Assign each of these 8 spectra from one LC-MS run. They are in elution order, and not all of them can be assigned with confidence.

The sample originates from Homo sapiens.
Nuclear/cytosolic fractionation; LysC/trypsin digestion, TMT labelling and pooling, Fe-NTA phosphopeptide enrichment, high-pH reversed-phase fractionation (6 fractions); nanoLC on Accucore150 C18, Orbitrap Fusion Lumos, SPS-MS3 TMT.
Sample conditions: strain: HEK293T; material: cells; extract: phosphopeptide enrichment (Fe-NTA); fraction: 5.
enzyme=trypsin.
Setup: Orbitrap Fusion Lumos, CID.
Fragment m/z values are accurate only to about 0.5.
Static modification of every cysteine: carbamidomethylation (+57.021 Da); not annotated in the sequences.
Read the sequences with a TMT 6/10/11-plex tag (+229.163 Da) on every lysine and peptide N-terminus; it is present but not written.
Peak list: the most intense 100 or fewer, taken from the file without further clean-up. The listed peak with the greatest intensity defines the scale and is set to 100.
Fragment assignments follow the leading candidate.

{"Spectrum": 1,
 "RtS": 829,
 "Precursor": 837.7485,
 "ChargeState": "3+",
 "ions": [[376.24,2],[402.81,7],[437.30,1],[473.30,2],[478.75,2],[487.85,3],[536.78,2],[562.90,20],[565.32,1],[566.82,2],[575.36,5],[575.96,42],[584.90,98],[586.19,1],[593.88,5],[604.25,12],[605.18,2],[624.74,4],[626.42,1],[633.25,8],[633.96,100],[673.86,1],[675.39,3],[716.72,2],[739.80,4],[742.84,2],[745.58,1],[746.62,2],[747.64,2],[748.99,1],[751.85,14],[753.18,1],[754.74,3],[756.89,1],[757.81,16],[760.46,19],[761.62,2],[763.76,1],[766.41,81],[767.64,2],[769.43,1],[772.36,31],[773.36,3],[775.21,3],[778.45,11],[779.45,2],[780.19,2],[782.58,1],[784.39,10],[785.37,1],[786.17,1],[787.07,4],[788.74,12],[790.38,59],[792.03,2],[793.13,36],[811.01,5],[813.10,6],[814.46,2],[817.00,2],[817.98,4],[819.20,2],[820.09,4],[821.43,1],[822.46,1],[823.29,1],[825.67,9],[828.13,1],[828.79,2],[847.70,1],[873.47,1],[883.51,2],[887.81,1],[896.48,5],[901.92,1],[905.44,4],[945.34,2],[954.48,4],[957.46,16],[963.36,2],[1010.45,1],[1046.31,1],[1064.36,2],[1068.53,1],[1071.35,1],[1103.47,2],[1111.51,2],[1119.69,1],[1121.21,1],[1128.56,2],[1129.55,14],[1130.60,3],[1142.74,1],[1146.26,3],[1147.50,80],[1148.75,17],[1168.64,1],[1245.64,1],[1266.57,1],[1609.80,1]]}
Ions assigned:
402.81 y3^2+
633.96 y7^2+
604.25 b4
963.36 b8
487.85 y5-H3PO4^2+
584.90 y7-H3PO4^2+
820.09 y11-H3PO4^2+
905.44 y13-H3PO4^2+
1147.50 b10-H3PO4
633.25 a5
605.18 b4 iso1
First choice: SATDGNTSTT[+79.9663]PPTS[+79.9663]AKK (0.70) / SATDGNTSTT[+79.9663]PPT[+79.9663]SAKK (0.20)

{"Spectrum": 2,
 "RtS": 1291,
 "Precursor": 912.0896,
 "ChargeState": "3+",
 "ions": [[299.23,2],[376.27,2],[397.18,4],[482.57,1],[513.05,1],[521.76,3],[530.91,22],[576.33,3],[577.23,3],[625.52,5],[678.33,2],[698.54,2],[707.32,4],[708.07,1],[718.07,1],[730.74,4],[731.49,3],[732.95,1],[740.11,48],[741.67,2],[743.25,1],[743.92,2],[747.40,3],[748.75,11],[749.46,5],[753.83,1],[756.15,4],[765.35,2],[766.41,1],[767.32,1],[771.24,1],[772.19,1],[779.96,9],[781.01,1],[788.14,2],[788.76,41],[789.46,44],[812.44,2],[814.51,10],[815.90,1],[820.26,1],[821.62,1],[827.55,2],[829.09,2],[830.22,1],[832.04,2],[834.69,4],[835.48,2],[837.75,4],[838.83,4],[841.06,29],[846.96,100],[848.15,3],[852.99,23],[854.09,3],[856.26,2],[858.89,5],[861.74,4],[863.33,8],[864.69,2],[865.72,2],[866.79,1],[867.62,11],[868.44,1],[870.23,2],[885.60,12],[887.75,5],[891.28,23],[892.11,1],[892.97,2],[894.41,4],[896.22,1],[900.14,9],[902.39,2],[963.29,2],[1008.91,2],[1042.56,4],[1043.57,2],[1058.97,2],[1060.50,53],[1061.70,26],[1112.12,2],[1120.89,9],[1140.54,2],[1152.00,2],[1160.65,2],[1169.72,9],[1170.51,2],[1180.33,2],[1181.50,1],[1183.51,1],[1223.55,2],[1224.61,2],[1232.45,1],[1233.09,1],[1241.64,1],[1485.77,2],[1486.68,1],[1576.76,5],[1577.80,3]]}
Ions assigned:
678.33 y5
765.35 y6
1060.50 y9
530.91 y9^2+
1485.77 y12
1169.72 y20^2+
779.96 y20^3+
397.18 b1
1042.56 y9-H2O
707.32 b5-H3PO4
576.33 b9-H3PO4^2+
698.54 b11-H3PO4^2+
1576.76 b12-H3PO4
788.76 b12-H3PO4^2+
1120.89 y19^2+ or y20-H3PO4^2+
766.41 y6 iso1
1061.70 y9 iso1
1486.68 y12 iso1
1577.80 b12-H3PO4 iso1
First choice: S[+79.9663]PSHSSSNRPFT[+79.9663]PPTSTGGSK (0.95)

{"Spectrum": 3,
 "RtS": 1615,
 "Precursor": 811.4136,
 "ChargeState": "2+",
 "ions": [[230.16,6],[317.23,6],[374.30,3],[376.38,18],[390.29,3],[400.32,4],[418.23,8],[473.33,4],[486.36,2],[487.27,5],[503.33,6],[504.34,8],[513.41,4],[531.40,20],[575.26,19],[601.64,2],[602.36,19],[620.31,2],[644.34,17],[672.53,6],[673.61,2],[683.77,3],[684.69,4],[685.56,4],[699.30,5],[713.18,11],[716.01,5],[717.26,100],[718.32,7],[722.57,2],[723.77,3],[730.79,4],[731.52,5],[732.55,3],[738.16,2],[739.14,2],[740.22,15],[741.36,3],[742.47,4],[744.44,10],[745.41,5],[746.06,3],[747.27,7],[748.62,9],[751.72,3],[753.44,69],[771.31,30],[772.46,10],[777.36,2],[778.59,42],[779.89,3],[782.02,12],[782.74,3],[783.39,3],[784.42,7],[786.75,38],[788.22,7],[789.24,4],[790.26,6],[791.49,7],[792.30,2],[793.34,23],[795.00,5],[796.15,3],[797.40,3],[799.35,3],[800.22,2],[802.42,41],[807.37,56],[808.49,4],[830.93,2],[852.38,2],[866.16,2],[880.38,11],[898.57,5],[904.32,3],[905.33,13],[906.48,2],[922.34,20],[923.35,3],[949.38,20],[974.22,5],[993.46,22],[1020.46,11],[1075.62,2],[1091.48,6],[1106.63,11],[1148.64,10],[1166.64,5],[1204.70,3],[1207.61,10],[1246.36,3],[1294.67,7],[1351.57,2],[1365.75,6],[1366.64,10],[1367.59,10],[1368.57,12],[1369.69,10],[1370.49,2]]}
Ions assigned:
376.38 y1
504.34 y2
575.26 y3
742.47 y4
905.33 y5
1091.48 y7
317.23 b1
418.23 b2
531.40 b3
602.36 b4
717.26 b5
880.38 b6
486.36 y2-H2O
487.27 y2-NH3
644.34 y4-H3PO4
807.37 y5-H3PO4
922.34 y6-H3PO4
993.46 y7-H3PO4
1106.63 y8-H3PO4
1207.61 y9-H3PO4
400.32 b2-H2O
513.41 b3-H2O
699.30 b5-H2O
949.38 b7-H3PO4
1148.64 b9-H3PO4
390.29 a2
503.33 a3
1020.46 y6 or b8-H3PO4
802.42 parent-H2O^2+
718.32 b5 iso1
808.49 y5-H3PO4 iso1
906.48 y5 iso1
923.35 y6-H3PO4 iso1
First choice: STLADYS[+79.9663]AQK (0.99)

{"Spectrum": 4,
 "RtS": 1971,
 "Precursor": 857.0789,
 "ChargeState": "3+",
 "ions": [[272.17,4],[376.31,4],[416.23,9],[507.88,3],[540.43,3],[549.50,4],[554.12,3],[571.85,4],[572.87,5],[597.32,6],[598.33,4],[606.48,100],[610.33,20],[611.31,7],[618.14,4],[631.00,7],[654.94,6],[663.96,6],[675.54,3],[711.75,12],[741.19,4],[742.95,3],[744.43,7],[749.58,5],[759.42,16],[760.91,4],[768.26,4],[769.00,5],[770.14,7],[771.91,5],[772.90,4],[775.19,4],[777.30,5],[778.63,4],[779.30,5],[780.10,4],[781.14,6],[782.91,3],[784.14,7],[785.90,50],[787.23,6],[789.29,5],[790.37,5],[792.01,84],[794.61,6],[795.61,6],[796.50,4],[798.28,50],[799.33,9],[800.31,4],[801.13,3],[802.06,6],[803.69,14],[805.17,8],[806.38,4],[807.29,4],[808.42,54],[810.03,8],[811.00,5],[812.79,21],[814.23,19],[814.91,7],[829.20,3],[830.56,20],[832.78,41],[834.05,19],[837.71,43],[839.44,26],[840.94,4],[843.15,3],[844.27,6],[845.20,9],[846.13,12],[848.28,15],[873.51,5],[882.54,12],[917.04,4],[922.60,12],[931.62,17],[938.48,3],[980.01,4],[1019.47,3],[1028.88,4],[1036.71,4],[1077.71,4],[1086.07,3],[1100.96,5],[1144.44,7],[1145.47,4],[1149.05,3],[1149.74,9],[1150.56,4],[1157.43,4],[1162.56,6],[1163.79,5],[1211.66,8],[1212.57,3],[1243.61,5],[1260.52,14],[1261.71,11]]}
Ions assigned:
272.17 y2
610.33 y5
777.30 y6
1260.52 y11
416.23 b2
1149.74 b17^2+
759.42 y6-H2O
1162.56 y11-H3PO4
1211.66 b8-H3PO4
606.48 b8-H3PO4^2+
654.94 b9-H3PO4^2+
769.00 b11-H3PO4^2+
848.28 b13-H3PO4^2+
931.62 b14-H3PO4^2+
1036.71 b16-H3PO4^2+
1149.05 b18-H3PO4^2+
611.31 y5 iso1
1212.57 b8-H3PO4 iso1
1261.71 y11 iso1
First choice: GEPGSKQS[+79.9663]PPMASS[+79.9663]PIQPR (0.95)

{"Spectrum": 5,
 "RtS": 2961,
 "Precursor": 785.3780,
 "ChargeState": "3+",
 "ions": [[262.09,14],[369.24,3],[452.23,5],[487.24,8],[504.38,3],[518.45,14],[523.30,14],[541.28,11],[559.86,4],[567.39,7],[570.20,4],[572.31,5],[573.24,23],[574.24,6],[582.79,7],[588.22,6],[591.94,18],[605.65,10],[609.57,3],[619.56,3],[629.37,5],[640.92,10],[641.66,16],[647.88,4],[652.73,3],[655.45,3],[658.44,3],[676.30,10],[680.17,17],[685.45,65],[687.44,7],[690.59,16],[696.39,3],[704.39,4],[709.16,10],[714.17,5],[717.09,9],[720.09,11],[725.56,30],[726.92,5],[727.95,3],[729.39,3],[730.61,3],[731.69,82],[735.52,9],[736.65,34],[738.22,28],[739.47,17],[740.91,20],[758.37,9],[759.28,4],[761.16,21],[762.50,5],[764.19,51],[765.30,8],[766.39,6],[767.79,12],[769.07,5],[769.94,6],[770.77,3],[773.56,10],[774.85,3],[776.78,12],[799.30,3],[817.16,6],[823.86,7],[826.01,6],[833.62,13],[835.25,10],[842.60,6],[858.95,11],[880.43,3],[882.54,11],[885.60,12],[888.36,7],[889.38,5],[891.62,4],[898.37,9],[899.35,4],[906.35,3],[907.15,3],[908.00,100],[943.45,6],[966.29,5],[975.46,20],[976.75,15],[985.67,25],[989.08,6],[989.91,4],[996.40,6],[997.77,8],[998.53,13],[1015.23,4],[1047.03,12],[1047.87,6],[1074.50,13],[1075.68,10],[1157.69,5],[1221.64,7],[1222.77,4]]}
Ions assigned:
262.09 y2
573.24 y5
888.36 y8
975.46 y9
1074.50 y10
1221.64 y11
729.39 y13^2+
885.60 y16^2+
996.40 b7
640.92 b9^2+
690.59 b10^2+
1047.03 b17^2+
487.24 b3-H3PO4
588.22 b4-H3PO4
799.30 b6-H3PO4
898.37 b7-H3PO4
518.45 b8-H3PO4^2+
591.94 b9-H3PO4^2+
641.66 b10-H3PO4^2+
735.52 b12-H3PO4^2+
842.60 b14-H3PO4^2+
882.54 b14-H2O^2+
680.17 y12^2+ or y18^3+
835.25 y15^2+ or b13^2+
574.24 y5 iso1
889.38 y8 iso1
899.35 b7-H3PO4 iso1
1075.68 y10 iso1
1222.77 y11 iso1
First choice: STS[+79.9663]TPNVHM[+15.9949]VSTTLPVDSR (0.45) / STST[+79.9663]PNVHM[+15.9949]VSTTLPVDSR (0.25) / S[+79.9663]TSTPNVHM[+15.9949]VSTTLPVDSR (0.15) / ST[+79.9663]STPNVHM[+15.9949]VSTTLPVDSR (0.15)

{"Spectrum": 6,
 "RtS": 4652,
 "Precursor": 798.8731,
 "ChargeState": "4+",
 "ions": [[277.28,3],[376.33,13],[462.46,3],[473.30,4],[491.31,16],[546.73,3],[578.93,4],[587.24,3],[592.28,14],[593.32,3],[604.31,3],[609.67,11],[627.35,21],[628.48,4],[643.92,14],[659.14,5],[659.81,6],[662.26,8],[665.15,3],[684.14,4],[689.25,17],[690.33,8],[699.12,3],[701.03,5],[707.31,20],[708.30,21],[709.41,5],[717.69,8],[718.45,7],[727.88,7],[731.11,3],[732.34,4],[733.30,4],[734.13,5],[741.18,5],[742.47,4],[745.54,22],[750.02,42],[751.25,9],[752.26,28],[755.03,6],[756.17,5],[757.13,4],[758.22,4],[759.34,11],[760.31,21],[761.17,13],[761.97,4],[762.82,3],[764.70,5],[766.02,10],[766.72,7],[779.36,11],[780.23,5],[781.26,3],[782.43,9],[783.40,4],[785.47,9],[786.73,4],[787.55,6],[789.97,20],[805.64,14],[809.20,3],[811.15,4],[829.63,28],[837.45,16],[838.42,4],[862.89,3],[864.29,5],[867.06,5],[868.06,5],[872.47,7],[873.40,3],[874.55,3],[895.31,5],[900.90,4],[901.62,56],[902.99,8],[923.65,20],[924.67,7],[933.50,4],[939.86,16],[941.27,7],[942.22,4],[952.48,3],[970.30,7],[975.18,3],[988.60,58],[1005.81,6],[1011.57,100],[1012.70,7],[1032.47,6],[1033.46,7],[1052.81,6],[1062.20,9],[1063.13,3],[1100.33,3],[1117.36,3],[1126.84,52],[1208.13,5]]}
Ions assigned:
376.33 y1
491.31 y2
592.28 y3
707.31 y4
717.69 b8^2+
988.60 b13^2+
1062.20 b14^2+
1126.84 b15^2+
473.30 y2-H2O
604.31 b7-H3PO4^2+
939.86 b13-H3PO4^2+
901.62 b4-NH3 or b19^3+
593.32 y3 iso1
First choice: KDSEGYS[+79.9663]ESPDLEFEYADTDK (0.45) / KDSEGYSES[+79.9663]PDLEFEYADTDK (0.30) / KDSEGY[+79.9663]SESPDLEFEYADTDK (0.15) / KDS[+79.9663]EGYSESPDLEFEYADTDK (0.10)

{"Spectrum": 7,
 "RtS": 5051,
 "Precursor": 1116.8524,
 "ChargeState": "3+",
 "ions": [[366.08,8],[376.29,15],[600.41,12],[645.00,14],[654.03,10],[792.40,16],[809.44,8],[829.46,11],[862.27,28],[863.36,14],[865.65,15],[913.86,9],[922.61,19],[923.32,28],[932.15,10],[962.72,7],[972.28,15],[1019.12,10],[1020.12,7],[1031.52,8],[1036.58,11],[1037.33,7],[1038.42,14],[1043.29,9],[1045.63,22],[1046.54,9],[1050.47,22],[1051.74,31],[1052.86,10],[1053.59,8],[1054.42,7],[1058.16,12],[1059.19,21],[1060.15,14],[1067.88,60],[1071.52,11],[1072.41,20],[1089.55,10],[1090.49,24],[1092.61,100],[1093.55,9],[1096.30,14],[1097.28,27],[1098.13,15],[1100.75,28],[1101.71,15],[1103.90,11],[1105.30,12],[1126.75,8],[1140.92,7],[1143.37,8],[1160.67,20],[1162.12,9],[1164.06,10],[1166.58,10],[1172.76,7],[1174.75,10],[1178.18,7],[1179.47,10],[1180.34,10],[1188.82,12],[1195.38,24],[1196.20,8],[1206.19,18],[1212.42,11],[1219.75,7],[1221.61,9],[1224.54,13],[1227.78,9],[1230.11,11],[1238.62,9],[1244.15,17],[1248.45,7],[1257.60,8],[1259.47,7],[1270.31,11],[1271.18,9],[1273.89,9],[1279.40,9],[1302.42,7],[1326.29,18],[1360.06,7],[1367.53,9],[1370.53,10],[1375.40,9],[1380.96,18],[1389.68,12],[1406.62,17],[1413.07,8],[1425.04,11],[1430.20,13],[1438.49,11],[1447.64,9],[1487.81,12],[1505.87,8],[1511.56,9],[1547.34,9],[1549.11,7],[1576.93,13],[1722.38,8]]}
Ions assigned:
376.29 y1
792.40 y5
1050.47 y7
1179.47 y8
1406.62 y10
1160.67 y16^2+
1244.15 y17^2+
1375.40 y19^2+
1511.56 y22^2+
600.41 b4
972.28 b13^2+
1279.40 b18^2+
1326.29 y19-H3PO4^2+
645.00 b8-H3PO4^2+
865.65 b12-H3PO4^2+
1230.11 b18-H3PO4^2+
1180.34 y8 iso1
First choice: PTGDFDS[+79.9663]KPSWADQVEEEGEDDK (0.55) / PTGDFDSKPS[+79.9663]WADQVEEEGEDDK (0.45)

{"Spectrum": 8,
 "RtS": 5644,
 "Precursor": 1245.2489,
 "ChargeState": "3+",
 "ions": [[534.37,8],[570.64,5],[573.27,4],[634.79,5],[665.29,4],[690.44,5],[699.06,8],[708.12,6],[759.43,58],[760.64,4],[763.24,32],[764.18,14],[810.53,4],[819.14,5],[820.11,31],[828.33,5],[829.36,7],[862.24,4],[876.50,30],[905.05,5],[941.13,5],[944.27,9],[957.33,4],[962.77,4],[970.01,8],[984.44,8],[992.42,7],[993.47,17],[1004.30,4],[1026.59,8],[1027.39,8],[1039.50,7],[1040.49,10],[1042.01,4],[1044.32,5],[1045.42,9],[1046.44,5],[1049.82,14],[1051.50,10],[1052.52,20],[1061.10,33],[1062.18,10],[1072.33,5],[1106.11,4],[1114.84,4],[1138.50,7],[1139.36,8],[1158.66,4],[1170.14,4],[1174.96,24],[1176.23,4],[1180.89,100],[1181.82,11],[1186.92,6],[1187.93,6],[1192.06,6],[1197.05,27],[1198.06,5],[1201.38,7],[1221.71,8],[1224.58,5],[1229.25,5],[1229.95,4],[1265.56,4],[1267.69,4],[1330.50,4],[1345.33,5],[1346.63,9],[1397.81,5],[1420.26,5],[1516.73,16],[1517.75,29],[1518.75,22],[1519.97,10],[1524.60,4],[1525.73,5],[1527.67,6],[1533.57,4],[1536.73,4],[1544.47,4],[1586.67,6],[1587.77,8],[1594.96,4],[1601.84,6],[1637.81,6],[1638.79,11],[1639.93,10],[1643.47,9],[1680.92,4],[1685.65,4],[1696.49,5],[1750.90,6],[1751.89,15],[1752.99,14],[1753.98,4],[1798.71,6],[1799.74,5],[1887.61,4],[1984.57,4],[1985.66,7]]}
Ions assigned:
534.37 y3
665.29 y4
828.33 y5
1516.73 y11
992.42 y15^2+
1397.81 y22^2+
1638.79 y26^2+
573.27 b3
1039.50 b7
1138.50 b8
1267.69 b9
699.06 b10^2+
1524.60 b11
763.24 b11^2+
1637.81 b12
1750.90 b13
1027.39 y7-NH3
1525.73 b11 iso1
First choice: DIDHETVVEEQIIGENS[+79.9663]PPDYSEYMTGK (0.95)